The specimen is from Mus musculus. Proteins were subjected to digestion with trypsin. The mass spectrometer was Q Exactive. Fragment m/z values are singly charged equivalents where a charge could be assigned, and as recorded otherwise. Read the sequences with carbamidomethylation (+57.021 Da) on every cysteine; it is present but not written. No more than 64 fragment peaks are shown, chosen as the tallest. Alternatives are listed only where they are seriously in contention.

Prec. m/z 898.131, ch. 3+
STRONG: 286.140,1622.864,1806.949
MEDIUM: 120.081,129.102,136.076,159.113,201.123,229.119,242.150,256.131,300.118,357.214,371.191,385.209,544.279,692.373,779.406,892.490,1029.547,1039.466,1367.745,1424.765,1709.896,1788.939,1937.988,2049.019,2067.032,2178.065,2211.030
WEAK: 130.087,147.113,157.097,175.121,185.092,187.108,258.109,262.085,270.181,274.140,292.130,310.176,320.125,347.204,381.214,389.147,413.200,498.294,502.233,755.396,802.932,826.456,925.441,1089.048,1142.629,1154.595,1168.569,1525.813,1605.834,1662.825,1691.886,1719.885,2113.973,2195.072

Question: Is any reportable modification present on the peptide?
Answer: None.

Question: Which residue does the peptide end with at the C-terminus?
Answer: The residue is arginine (R).

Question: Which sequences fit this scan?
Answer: {"DLGVLQEMPSPTGPQLHLSPTFATR": 0.99}

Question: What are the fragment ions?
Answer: 175.121 = y1, 347.204 = y3, 692.373 = y6, 779.406 = y7, 892.490 = y8, 1029.547 = y9, 1142.629 = y10, 1367.745 = y12, 1424.765 = y13, 1525.813 = y14, 1622.864 = y15, 1709.896 = y16, 1806.949 = y17, 1937.988 = y18, 2067.032 = y19, 1154.595 = y21^2+, 229.119 = b2, 286.140 = b3, 385.209 = b4, 498.294 = b5, 755.396 = b7, 1605.834 = y15-17, 802.932 = y15-18^2+, 1691.886 = y16-18, 1788.939 = y17-18, 2049.019 = y19-18, 2178.065 = y20-17, 1089.048 = y20-18^2+, 201.123 = a2, 357.214 = a4, 129.102 = internal GV-28, 157.097 = internal GV, 185.092 = internal PS, 242.150 = internal LQ, 256.131 = internal PTG, 258.109 = internal QE, 270.181 = internal LGV, 371.191 = internal LQE, 389.147 = internal QEM, 502.233 = internal LQEM, 120.081 = imm F